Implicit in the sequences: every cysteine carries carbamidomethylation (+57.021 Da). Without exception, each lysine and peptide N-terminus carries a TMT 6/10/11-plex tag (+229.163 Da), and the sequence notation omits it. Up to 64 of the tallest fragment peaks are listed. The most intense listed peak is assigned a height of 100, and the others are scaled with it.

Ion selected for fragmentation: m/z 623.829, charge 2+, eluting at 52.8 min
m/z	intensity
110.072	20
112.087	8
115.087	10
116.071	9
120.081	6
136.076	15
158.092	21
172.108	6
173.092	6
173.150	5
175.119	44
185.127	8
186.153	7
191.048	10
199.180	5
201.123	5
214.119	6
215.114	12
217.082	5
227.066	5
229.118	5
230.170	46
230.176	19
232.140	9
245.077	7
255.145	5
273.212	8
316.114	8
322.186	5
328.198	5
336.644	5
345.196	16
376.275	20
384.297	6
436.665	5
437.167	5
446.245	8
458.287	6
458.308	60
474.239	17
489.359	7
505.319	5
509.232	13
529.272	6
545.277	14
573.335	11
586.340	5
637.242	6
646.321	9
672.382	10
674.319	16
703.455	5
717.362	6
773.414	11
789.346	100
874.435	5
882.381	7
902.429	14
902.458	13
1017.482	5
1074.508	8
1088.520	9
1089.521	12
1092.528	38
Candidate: DEAEDLLGR
Reliability: high
Not ruled out: nothing close
Elemental formula: C49[13C]4H88N13[15N]O20
Calculated monoisotopic mass: 1245.6404 Da
Cleavages seen: 8 of 8
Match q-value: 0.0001
Taxon: Homo sapiens
Peaks accounted for:
112.087	imm(R-17)
158.092	y1-17
175.119	y1
201.123	int. DL-28
215.114	y2-17
217.082	int. ED-28
227.066	int. ED-18
229.118	int. DL
230.170	tag ion
232.140	y2
245.077	int. ED
316.114	int. AED
328.198	y3-17
345.196	b1
446.245	a2
458.308	y4
474.239	b2
545.277	b3
573.335	y5
646.321	a4
674.319	b4
773.414	y7
789.346	b5
874.435	a6
902.429	b6
902.458	y8

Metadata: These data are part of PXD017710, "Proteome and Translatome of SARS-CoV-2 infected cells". The biological source of the sample is Homo sapiens. Recorded for this sample: run type: fraction series; material: cells; fraction: 1. Proteolytic enzyme: trypsin. Instrument = Q Exactive HF; fragmentation = HCD.